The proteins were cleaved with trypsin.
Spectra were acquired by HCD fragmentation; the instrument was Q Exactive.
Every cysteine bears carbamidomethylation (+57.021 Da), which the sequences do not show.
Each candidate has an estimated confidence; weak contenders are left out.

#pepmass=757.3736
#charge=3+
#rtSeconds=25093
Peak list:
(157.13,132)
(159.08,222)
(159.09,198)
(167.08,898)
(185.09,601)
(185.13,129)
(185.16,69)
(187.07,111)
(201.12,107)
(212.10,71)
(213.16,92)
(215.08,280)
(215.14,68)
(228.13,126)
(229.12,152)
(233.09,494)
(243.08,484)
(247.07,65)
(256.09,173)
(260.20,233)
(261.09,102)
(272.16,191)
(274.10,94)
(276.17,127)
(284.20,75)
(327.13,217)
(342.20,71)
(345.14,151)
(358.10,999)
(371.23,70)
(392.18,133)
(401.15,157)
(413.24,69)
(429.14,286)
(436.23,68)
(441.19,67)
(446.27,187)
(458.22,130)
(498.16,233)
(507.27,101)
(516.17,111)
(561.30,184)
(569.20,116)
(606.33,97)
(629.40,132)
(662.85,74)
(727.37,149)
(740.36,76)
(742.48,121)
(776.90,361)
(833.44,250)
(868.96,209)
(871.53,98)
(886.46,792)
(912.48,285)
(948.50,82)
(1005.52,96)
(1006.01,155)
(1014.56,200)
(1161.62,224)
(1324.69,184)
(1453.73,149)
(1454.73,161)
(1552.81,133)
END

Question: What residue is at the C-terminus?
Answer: It is lysine (K).

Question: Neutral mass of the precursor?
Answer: 2269.099 Da. Working: subtract the proton mass 1.00728 from the m/z, then multiply by 3.

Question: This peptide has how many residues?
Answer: 19 amino acid residues.

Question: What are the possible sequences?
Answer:
- EMDASAIVEYFKPLDDWLK - very high

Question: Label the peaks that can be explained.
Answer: internal-AI-CO = 157.13, internal-AS = 159.08, immonium W = 159.09, internal-AI = 185.13, internal-IV-CO = 185.16, internal-DA = 187.07, internal-VE-CO = 201.12, internal-IV = 213.16, internal-VE = 229.12, a2+ = 233.09, b2-H2O+ = 243.08, internal-MD = 247.07, internal-DAS-H2O = 256.09, y2+ = 260.20, b2+ = 261.09, internal-SAI = 272.16, internal-DAS = 274.10, internal-FK = 276.17, internal-AIV = 284.20, internal-IVE = 342.20, internal-DASA = 345.14, b3-H2O+ = 358.10, internal-SAIV = 371.23, internal-VEY = 392.18, internal-AIVE = 413.24, b4-H2O+ = 429.14, internal-PLDD = 441.19, y3+ = 446.27, b5-H2O+ = 516.17, y4+ = 561.30, y10++ = 662.85, y11++ = 727.37, internal-PLDDWL = 740.36, y12++ = 776.90, y13++ = 833.44, y14++ = 868.96, y7+ = 886.46, y15++ = 912.48, y17++ = 1005.52, y8+ = 1014.56, y9+ = 1161.62, y10+ = 1324.69, y11+ = 1453.73, y11+ iso1 = 1454.73, y12+ = 1552.81